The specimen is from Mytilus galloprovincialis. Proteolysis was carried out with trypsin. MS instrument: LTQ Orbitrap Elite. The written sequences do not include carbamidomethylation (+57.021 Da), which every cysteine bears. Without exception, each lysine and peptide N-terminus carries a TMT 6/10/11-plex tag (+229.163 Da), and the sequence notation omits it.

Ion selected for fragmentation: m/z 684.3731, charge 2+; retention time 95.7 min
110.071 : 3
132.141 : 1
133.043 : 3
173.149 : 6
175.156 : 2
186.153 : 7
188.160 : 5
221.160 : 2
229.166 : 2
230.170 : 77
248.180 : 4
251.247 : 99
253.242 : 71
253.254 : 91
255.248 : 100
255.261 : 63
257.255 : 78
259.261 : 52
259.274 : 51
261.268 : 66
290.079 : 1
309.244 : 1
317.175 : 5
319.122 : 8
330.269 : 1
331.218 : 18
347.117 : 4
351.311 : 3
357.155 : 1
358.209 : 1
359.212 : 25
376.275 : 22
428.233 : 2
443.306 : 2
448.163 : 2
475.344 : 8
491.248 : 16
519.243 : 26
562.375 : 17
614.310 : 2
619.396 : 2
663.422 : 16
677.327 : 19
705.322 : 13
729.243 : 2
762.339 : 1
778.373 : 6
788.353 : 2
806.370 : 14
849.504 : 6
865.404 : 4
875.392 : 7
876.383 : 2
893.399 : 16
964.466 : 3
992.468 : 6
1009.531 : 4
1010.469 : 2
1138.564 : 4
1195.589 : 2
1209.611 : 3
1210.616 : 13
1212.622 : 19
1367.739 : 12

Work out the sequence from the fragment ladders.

The precursor is at m/z 684.3731, its charge is 2+, and its neutral mass is 1366.732 Da.

y-ion ladder, read starting at the C-terminus, from H2O plus a proton (19.018):
y1 376.275: +357.257 = K(+229.16)
y2 475.344: +99.069 = V
y3 562.375: +87.031 = S
y4 663.422: +101.047 = T
y5 849.504: +186.082 = W
y6 1009.531: +160.027 = C(+57.02)
From the last y ion to the intact peptide (MH+): 358.21 = E with the terminal +229.16

b-ion series, N-terminus onward, starting at 1.007 (a proton):
b1 359.212: +358.205 = E with the terminal +229.16
b2 519.243: +160.031 = C(+57.02)
b3 705.322: +186.079 = W
b4 806.370: +101.048 = T
b5 893.399: +87.029 = S
b6 992.468: +99.069 = V
Between the last b ion and the whole peptide (MH+ - H2O): 357.26 = K(+229.16)

The peptide assignment is ECWTSVK, for which the calculated mass is 1366.732 Da.

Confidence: 0.99
Interpreted peaks: 133.043 Imm-C(cam), 230.170 tag ion, 331.218 a1, 359.212 b1, 376.275 y1, 448.163 internal-CWT, 475.344 y2, 491.248 a2, 519.243 b2, 562.375 y3, 663.422 y4, 677.327 a3, 705.322 b3, 778.373 a4, 788.353 b4-18, 806.370 b4, 849.504 y5, 865.404 a5, 875.392 b5-18, 893.399 b5, 992.468 b6, 1009.531 y6, 1367.739 precursor